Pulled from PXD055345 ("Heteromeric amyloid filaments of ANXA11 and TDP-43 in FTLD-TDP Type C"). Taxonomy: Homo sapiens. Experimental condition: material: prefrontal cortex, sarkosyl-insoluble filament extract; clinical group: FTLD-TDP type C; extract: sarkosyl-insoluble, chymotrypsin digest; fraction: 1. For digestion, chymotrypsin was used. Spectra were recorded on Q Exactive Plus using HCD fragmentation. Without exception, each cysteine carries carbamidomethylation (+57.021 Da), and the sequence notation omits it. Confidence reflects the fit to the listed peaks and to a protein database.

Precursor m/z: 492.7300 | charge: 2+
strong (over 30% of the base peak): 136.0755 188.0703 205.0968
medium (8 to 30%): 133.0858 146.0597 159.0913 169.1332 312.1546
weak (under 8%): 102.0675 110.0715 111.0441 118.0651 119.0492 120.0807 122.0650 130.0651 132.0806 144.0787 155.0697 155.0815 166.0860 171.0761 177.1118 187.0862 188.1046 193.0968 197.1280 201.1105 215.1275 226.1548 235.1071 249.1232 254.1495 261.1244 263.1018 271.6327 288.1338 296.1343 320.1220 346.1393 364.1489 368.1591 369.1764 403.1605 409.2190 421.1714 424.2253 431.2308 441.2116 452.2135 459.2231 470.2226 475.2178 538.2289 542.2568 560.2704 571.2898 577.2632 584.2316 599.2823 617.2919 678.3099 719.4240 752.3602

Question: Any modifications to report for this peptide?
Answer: Modifications to report: none.

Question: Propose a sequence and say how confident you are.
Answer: PVDFTGYW
Conf.: 0.90

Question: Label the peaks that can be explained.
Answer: 120.0807 = imm(F), 136.0755 = imm(Y), 159.0913 = imm(W), 169.1332 = a2, 187.0862 = y1-H2O, 197.1280 = b2, 205.0968 = y1, 235.1071 = DF-CO internal, 249.1232 = FT internal, 263.1018 = DF internal, 312.1546 = b3, 346.1393 = DFT-H2O internal, 364.1489 = DFT internal, 368.1591 = y2, 421.1714 = DFTG internal, 431.2308 = a4, 441.2116 = b4-H2O, 459.2231 = b4, 542.2568 = b5-H2O, 560.2704 = b5, 599.2823 = b6-H2O, 617.2919 = b6

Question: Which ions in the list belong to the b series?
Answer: b2, b3, b4, b5 and b6.

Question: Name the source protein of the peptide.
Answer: Retinol-binding protein 1 (RBP1, P09455), residues 2 to 9.